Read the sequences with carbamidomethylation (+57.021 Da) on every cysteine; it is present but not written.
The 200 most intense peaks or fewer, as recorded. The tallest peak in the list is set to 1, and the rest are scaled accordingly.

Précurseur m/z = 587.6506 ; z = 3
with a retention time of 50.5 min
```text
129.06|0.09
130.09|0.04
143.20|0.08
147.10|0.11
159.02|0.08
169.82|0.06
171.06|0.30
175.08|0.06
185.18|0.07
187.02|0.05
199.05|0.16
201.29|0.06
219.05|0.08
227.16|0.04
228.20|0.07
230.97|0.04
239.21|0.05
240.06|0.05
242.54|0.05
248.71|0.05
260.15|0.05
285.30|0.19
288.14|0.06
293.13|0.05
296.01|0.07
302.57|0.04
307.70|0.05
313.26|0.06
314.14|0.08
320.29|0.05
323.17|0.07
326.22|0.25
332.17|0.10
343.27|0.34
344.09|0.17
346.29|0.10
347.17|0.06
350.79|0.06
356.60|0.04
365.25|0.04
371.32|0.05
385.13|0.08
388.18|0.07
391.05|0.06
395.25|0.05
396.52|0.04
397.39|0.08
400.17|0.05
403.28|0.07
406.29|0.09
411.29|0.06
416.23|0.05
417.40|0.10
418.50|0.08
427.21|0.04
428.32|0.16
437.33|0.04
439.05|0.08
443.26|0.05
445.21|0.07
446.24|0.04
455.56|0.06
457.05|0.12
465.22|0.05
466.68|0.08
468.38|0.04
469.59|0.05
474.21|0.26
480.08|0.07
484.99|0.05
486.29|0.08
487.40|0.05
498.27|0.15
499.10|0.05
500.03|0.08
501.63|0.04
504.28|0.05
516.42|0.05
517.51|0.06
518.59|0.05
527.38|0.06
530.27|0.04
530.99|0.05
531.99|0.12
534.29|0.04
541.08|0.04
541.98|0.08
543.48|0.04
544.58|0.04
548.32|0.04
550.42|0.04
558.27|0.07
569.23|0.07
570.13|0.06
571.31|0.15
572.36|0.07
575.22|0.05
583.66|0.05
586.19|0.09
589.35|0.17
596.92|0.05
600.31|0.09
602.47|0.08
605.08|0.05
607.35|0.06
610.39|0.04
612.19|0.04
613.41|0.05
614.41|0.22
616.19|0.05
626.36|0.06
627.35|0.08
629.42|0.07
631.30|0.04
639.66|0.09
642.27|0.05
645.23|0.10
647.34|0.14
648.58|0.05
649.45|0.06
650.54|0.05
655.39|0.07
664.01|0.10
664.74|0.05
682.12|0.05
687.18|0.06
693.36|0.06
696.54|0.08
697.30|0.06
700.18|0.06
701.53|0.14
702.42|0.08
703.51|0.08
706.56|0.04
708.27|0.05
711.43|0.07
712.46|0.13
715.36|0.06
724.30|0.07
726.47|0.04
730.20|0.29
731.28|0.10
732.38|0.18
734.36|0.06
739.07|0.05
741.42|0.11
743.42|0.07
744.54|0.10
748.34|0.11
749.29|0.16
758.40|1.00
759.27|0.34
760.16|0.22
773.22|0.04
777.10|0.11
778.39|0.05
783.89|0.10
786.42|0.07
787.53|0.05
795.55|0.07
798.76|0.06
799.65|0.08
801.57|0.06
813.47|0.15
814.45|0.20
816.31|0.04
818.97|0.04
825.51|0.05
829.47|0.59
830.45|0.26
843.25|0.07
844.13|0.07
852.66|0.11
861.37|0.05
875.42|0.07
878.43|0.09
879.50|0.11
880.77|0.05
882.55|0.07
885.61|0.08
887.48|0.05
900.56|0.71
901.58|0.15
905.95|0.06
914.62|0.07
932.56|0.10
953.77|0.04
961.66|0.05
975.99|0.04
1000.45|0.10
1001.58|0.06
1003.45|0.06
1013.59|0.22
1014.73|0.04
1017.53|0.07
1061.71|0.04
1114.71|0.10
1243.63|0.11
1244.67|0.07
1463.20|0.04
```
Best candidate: VVFATETLAAGINMPAR [high]
Modifications: none; Error: +0.5 ppm; Share of listed intensity explained: 32%; Backbone bonds with an ion: 12 of 16; Residues whose order the peaks leave open: G11-N13, P15-A16
Peak annotations:
* 175.08 = y_1
* 343.27 = y_3
* 474.21 = y_4
* 758.40 = y_7
* 829.47 = y_8
* 900.56 = y_9
* 1013.59 = y_10
* 1114.71 = y_11
* 1243.63 = y_12
* 199.05 = b_2
* 346.29 = b_3
* 417.40 = b_4
* 647.34 = b_6
* 748.34 = b_7
* 932.56 = b_9
* 326.22 = y_3-NH3
* 571.31 = y_5-NH3
* 741.42 = y_7-NH3
* 664.01 = y_13-H2O^2+
* 171.06 = a_2
* 572.36 = y_5-NH3 isotope
* 759.27 = y_7 isotope
* 830.45 = y_8 isotope
* 901.58 = y_9 isotope
* 1014.73 = y_10 isotope
* 1244.67 = y_12 isotope

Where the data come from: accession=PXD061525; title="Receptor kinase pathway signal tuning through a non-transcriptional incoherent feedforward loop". The sample analysed here came from Arabidopsis thaliana. The sample: treatment: CLE45 peptide; material: roots; dose: 20 nM; time: 3 h treatment; extract: anti-GFP immunoprecipitate, gel lane 15-250 kDa. Proteolysis: trypsin. MS/MS acquired on Orbitrap Fusion. Fragment m/z values are accurate only to about 0.5.